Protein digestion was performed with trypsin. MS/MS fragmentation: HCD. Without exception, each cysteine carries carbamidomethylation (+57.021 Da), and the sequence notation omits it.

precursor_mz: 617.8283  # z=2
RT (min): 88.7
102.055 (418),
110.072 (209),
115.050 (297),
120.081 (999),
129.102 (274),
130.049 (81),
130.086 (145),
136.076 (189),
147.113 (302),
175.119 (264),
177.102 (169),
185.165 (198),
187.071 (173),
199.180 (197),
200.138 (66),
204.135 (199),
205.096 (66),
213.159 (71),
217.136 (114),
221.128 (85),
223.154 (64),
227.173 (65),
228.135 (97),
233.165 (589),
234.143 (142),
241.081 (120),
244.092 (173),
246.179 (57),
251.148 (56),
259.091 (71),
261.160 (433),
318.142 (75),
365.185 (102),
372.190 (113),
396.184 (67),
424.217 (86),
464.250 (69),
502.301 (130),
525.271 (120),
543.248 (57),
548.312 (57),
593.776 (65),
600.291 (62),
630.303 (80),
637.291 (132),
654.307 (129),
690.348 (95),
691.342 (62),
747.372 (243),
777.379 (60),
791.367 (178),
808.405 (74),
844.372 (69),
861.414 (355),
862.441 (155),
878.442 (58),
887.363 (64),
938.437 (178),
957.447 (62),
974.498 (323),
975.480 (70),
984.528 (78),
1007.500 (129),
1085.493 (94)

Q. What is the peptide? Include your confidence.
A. FLINGPEVMSK (prob. 99%)

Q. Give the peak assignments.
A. 120.08 is imm F; 233.17 is a2; 261.16 is b2; 102.06 is imm E; 861.41 is y8; 974.50 is y9; 147.11 is y1; 129.10 is y1-H2O; 747.37 is y7; 130.09 is y1-NH3; 234.14 is y2; 365.19 is y3; 690.35 is y6; 464.25 is y4

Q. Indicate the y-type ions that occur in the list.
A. y1, y2, y3, y4, y6, y7, y8 and y9.